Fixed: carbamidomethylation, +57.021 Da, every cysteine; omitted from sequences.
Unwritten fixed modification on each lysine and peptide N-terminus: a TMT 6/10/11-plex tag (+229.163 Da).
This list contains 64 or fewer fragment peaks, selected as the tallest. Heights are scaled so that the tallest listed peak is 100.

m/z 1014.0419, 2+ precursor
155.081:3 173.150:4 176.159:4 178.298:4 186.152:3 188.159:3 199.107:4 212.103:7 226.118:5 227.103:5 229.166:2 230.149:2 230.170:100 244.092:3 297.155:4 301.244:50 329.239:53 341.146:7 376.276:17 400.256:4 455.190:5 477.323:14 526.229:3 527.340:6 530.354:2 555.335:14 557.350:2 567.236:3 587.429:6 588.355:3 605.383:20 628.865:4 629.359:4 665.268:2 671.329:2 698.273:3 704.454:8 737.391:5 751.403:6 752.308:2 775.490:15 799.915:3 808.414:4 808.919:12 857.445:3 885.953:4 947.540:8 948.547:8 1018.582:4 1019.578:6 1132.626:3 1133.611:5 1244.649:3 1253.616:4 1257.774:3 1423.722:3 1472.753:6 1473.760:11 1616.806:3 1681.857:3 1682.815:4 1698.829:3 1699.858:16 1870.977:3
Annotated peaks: 199.107 = PE-CO internal, 212.103 = PN internal, 227.103 = PE internal, 230.170 = tag ion, 244.092 = NE internal, 301.244 = a1, 329.239 = b1, 341.146 = EPN internal, 376.276 = y1, 455.190 = PNEN internal, 477.323 = y2, 526.229 = PNENA internal, 527.340 = a3, 555.335 = b3, 588.355 = y3-NH3, 605.383 = y3, 704.454 = y4, 775.490 = y5, 947.540 = y7, 948.547 = y7 isotope, 1018.582 = y8, 1132.626 = y9, 1244.649 = y10-NH3, 1472.753 = y12
Candidate: VPEPNENAGDAVQTK
Certainty: 99%
Modifications: only the fixed ones; Error: -2.2 ppm; Share of listed intensity explained: 68%; Backbone bonds with an ion: 10 of 14; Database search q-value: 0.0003; Measured neutral mass: 2026.069 Da; Stretches of unproven order: P2-E3, P4-E6, G9-D10

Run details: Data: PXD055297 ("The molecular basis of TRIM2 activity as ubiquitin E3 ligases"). Organisms in this study: Homo sapiens and Mus musculus. The sample: method: TMT isobaric labelling, high pH reversed-phase fractionation, nanoLC-MS/MS DDA; fraction: fraction 7. The proteins were cleaved with trypsin. The method of fragmentation was HCD.